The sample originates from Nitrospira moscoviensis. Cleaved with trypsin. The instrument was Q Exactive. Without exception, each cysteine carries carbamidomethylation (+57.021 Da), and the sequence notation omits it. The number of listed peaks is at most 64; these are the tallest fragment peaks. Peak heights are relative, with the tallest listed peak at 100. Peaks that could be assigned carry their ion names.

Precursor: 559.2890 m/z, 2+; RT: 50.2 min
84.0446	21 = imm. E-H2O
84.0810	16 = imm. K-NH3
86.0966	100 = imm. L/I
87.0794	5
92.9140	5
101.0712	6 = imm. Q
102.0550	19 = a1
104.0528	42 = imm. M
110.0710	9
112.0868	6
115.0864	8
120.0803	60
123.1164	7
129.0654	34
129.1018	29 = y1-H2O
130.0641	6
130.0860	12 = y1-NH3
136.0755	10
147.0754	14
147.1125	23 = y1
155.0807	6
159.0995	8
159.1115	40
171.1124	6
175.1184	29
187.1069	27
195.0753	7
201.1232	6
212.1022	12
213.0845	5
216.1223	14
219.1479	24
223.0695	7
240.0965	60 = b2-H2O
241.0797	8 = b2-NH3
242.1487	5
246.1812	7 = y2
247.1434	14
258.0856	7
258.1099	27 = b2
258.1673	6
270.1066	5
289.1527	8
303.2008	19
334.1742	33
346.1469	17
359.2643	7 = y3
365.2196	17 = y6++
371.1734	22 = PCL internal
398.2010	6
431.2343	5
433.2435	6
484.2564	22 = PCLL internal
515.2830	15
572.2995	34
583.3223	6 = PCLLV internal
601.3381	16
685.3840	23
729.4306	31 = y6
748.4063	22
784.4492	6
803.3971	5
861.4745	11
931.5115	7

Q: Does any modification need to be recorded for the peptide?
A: No reportable modification.

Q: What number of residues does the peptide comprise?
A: The peptide has 9 residues.

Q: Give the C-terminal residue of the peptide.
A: The residue is lysine (K).

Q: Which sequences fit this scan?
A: EQMPCLLVK
Chance of being right: 99%

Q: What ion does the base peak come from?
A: Identity of m/z 86.0966: imm. L/I - the immonium ion of leucine or isoleucine.

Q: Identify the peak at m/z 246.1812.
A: m/z: 246.1812 | Ion: y2 | Description: the last 2 residues (VK), charge 1+

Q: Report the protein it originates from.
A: CBS domain-containing protein (NITMOv2_4286, A0A0K2GI67), residues 45 to 53.